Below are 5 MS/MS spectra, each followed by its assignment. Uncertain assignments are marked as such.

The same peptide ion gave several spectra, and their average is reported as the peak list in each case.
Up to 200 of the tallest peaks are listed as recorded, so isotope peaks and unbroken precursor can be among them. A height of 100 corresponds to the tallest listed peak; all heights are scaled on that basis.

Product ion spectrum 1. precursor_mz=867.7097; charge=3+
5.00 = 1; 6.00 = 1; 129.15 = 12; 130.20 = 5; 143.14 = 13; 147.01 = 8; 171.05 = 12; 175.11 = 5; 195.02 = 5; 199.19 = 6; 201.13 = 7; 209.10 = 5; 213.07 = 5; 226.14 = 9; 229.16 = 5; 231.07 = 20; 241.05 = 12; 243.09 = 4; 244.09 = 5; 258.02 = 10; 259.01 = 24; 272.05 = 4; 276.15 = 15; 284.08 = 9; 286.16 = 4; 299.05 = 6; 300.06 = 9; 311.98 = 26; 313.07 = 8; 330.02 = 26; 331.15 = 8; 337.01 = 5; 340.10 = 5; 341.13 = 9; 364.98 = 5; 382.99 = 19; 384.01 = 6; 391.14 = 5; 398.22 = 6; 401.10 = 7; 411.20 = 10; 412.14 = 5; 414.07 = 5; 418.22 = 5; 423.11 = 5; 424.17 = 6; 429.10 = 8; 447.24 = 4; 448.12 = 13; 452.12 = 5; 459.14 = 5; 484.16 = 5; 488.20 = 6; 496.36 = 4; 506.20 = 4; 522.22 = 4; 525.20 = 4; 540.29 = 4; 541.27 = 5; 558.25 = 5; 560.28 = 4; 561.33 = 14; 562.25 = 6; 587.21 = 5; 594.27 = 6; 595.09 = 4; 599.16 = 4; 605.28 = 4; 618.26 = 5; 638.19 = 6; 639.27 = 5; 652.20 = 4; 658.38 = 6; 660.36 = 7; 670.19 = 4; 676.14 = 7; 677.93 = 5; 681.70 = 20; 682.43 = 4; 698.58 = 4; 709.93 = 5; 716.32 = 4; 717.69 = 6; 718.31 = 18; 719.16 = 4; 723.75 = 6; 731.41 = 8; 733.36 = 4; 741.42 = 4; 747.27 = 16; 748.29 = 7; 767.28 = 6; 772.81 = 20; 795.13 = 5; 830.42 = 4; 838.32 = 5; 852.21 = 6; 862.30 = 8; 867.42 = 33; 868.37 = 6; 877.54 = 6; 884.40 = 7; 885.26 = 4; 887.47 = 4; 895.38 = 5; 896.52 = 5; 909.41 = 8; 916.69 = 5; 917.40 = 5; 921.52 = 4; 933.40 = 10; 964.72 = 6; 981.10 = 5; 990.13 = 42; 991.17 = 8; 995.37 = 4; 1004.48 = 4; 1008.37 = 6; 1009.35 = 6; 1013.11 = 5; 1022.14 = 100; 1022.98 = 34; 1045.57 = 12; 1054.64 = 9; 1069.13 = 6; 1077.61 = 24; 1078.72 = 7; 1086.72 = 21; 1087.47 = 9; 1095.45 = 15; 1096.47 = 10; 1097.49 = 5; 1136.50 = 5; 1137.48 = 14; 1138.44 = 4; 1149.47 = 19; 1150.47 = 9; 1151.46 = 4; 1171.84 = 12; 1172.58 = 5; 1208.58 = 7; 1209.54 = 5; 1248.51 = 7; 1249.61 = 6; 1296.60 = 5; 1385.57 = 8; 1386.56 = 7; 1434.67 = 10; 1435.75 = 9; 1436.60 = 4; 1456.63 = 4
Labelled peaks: 147.01 -> y1, 276.15 -> y2, 391.14 -> y3, 448.12 -> y4, 561.33 -> y5, 747.27 -> y7, 862.30 -> y8, 933.40 -> y9, 1149.47 -> y11, 1248.51 -> y12, 1385.57 -> y13, 1456.63 -> y14, 909.41 -> y17 2+, 1022.14 -> y19 2+, 1086.72 -> y20 2+, 1136.50 -> y21 2+, 1171.84 -> y22 2+, 259.01 -> b2, 330.02 -> b3, 429.10 -> b4, 558.25 -> b5, 1077.61 -> b20 2+, 258.02 -> y2-H2O, 241.05 -> b2-H2O, 311.98 -> b3-H2O, 411.20 -> b4-H2O, 767.28 -> b7-NH3, 231.07 -> a2, 718.31 -> b13-NH3 2+ or b13-H2O 2+, 562.25 -> y5 isotope, 748.29 -> y7 isotope, 1150.47 -> y11 isotope, 1249.61 -> y12 isotope, 1386.56 -> y13 isotope
Match: EEAVEPQ(deam)DM(ox)VAHVSEAN(deam)GELGDEK - very high
Share of listed intensity explained: 38%
Cleavages seen: 17 of 23
Residues the ladder does not order: P6-Q7, D8-V10, S14-E15, G18-E19

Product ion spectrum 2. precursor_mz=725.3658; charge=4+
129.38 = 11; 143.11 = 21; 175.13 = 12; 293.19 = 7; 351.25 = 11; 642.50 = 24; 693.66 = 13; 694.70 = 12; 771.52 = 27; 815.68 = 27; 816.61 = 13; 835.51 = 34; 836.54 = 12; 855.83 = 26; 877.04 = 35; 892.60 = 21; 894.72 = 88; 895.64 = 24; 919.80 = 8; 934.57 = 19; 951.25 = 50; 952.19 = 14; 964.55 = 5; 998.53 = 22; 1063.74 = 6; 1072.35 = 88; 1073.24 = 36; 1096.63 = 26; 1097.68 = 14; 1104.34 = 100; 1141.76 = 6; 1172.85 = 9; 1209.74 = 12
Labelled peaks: 175.13 -> y1, 835.51 -> y7, 998.53 -> y8, 1104.34 -> y19 2+, 1172.85 -> y20 2+, 877.04 -> y24 3+, 143.11 -> b2, 894.72 -> b18 2+, 951.25 -> b19 2+, 771.52 -> b9-H2O, 919.80 -> y25 3+ or y15 2+, 836.54 -> y7 isotope
Match: AAQAAAAHPAVTREEALELYEDM(ox)VLGR - high
Share of listed intensity explained: 50%
Cleavages seen: 8 of 26
Residues the ladder does not order: P9-E18, E21-G26

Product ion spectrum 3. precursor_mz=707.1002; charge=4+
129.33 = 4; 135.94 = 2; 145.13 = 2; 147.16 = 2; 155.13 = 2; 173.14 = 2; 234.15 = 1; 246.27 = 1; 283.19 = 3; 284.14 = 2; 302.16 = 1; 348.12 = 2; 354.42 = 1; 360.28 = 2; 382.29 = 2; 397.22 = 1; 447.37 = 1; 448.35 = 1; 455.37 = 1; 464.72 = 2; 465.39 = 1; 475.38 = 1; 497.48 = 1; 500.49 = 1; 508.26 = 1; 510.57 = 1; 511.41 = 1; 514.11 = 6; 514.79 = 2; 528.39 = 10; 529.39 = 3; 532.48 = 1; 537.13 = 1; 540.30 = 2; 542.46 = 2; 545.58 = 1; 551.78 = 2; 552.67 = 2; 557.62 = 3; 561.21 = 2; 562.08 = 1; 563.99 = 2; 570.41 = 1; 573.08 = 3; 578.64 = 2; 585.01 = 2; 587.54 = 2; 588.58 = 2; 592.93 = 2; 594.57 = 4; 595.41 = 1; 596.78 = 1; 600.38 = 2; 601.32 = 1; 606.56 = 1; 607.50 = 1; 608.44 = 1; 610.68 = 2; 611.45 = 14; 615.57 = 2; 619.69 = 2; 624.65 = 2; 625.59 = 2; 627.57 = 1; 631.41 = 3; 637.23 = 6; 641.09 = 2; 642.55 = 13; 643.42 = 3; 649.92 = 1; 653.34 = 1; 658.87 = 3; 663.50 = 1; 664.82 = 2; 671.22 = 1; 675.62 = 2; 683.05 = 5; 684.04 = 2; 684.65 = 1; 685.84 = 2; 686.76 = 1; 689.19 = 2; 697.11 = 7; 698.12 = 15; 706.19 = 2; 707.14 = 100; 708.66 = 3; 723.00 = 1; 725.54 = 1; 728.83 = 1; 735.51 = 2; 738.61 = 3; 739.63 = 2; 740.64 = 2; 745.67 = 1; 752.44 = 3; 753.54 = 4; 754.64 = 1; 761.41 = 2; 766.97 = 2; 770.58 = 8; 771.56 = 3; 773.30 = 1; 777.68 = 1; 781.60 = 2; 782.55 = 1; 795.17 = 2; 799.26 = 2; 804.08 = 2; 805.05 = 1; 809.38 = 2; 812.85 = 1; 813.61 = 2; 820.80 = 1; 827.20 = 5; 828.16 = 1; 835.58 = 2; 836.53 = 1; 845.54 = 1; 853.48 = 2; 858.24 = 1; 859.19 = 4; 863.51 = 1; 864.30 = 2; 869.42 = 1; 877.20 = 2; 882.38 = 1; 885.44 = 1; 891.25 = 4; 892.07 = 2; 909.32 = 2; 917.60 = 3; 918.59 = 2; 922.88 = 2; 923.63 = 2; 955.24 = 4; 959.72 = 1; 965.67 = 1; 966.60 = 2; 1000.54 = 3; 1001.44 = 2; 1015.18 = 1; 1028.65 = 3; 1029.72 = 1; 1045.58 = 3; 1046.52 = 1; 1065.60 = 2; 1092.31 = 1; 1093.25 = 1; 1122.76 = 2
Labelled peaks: 147.16 -> y1, 246.27 -> y2, 360.28 -> y3, 528.39 -> y5, 642.55 -> y6, 917.60 -> y8, 1045.58 -> y9, 173.14 -> b2, 302.16 -> b3, 863.51 -> b7, 1000.54 -> b8, 697.11 -> b12 2+, 514.11 -> b13 3+, 827.20 -> b14 2+, 891.25 -> b15 2+, 955.24 -> b16 2+, 637.23 -> b16 3+, 529.39 -> y5 isotope, 643.42 -> y6 isotope, 918.59 -> y8 isotope, 1001.44 -> b8 isotope, 1046.52 -> y9 isotope
Match: ATELYERHPSAHM(ox)LQQFQNPANVK - very high
Share of listed intensity explained: 19%
Cleavages seen: 14 of 23
Residues the ladder does not order: A1-T2, L4-R7, P9-H12, F17-Q18, P20-A21

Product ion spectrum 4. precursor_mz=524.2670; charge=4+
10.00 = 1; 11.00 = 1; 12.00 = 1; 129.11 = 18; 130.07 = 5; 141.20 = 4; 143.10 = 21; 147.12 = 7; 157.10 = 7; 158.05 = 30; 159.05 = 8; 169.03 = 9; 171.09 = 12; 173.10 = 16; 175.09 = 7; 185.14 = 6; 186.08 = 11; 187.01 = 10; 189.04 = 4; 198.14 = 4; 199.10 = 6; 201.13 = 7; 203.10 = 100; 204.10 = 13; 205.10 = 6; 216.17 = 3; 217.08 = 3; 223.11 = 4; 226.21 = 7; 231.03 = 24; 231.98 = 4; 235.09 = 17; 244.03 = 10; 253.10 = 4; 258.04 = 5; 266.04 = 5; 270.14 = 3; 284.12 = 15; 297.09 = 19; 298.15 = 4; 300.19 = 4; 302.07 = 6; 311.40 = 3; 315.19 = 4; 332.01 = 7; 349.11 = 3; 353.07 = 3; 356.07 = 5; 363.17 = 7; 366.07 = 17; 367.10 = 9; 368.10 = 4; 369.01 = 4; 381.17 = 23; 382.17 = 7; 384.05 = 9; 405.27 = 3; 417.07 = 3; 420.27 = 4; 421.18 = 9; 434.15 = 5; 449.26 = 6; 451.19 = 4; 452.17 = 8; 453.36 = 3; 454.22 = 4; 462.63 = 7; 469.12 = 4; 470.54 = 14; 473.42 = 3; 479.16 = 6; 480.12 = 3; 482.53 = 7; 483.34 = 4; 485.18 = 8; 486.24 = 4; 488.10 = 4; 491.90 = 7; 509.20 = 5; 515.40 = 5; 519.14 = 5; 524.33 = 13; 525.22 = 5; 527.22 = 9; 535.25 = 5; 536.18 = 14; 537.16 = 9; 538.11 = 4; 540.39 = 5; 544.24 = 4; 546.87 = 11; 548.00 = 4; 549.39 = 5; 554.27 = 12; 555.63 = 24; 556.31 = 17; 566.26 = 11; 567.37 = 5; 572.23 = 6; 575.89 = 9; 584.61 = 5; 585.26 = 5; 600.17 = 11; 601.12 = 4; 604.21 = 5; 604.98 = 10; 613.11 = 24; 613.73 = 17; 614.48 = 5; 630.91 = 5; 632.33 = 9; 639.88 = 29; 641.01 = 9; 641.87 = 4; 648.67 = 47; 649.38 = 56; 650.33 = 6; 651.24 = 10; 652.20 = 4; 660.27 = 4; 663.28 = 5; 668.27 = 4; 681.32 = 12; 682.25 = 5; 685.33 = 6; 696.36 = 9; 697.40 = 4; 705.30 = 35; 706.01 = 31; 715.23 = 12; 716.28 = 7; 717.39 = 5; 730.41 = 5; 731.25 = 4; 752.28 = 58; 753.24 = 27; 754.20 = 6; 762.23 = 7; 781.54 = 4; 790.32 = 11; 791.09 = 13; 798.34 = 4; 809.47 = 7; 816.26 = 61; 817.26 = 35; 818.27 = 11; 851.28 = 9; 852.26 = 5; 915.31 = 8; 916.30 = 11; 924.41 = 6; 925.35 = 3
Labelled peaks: 147.12 -> y1, 284.12 -> y2, 381.17 -> y3, 566.26 -> y5, 681.32 -> y6, 809.47 -> y7, 924.41 -> y8, 613.73 -> y11 2+, 648.67 -> y12 2+, 705.30 -> y13 2+, 790.32 -> y15 2+, 315.19 -> b3, 158.05 -> b3 2+, 572.23 -> b6, 685.33 -> b7, 798.34 -> b8, 129.11 -> y1-H2O, 169.03 -> b2-H2O, 297.09 -> b3-H2O, 554.27 -> b6-H2O, 382.17 -> y3 isotope, 567.37 -> y5 isotope, 682.25 -> y6 isotope, 925.35 -> y8 isotope
Match: EGQSIGIIADGEDKN(deam)GKPHK - very high
Share of listed intensity explained: 21%
Cleavages seen: 13 of 19
Residues the ladder does not order: E1-Q3, S4-I5, D10-E12, G16-K17

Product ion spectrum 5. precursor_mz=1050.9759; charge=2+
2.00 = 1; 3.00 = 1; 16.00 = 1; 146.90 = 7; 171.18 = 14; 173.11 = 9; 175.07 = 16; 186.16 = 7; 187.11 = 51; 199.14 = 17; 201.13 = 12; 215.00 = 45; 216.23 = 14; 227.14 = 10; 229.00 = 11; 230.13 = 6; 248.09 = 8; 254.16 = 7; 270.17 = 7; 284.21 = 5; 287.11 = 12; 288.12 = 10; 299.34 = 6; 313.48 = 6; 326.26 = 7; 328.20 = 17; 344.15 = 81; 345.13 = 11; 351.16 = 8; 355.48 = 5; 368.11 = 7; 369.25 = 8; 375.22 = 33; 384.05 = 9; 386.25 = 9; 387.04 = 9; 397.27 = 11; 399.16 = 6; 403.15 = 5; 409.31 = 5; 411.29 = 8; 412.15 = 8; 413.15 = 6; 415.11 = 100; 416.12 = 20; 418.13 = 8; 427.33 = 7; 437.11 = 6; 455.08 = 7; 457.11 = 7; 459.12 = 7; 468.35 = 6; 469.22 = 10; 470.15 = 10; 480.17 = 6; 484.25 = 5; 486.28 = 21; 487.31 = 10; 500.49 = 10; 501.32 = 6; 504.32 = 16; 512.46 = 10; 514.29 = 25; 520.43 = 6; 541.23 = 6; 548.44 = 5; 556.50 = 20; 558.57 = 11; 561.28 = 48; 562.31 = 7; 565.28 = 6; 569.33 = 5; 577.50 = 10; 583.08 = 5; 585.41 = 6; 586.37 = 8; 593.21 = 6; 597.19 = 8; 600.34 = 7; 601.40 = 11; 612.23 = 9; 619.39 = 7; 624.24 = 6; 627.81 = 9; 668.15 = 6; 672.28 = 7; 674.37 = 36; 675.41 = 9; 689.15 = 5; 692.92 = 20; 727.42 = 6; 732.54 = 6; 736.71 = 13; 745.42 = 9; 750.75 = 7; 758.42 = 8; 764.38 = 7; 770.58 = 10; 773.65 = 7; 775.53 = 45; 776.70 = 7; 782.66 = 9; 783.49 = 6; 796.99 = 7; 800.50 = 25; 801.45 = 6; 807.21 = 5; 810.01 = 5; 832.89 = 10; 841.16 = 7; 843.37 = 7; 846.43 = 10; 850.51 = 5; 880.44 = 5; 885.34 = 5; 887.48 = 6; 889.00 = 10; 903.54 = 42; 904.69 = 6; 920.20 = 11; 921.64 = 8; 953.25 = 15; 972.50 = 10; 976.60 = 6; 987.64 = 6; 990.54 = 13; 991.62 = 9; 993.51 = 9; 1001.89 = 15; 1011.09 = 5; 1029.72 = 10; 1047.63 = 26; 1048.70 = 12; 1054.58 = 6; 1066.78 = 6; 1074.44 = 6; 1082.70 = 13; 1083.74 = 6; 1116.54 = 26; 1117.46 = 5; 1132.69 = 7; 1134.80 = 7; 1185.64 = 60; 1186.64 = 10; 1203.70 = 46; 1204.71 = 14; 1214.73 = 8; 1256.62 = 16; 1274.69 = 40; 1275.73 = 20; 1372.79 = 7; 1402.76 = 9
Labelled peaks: 175.07 -> y1, 375.22 -> y3, 504.32 -> y4, 561.28 -> y5, 674.37 -> y6, 775.53 -> y7, 846.43 -> y8, 903.54 -> y9, 990.54 -> y10, 1047.63 -> y11, 993.51 -> y20 2+, 215.00 -> b2, 344.15 -> b3, 415.11 -> b4, 514.29 -> b5, 601.40 -> b6, 800.50 -> b8, 887.48 -> b9, 270.17 -> y2-H2O, 758.42 -> y7-NH3, 972.50 -> y10-H2O, 1116.54 -> y12-H3PO4, 1203.70 -> y13-H3PO4, 1274.69 -> y14-H3PO4, 1402.76 -> y15-H3PO4, 745.42 -> y16-H3PO4 2+, 326.26 -> b3-H2O, 397.27 -> b4-H2O, 187.11 -> a2, 486.28 -> a5 or y4-H2O, 416.12 -> b4 isotope, 562.31 -> y5 isotope, 675.41 -> y6 isotope, 776.70 -> y7 isotope, 801.45 -> b8 isotope, 904.69 -> y9 isotope, 991.62 -> y10 isotope, 1048.70 -> y11 isotope, 1117.46 -> y12-H3PO4 isotope, 1204.71 -> y13-H3PO4 isotope, 1275.73 -> y14-H3PO4 isotope
Match: DVEAVSQASS(ph)GSGATLGESLR - moderate / DVEAVSQAS(ph)SGSGATLGESLR - very low

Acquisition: The biological source of the sample is Zea mays. The spectra were recorded with HCD fragmentation. MS2 resolution: low (0.5 m/z tolerance).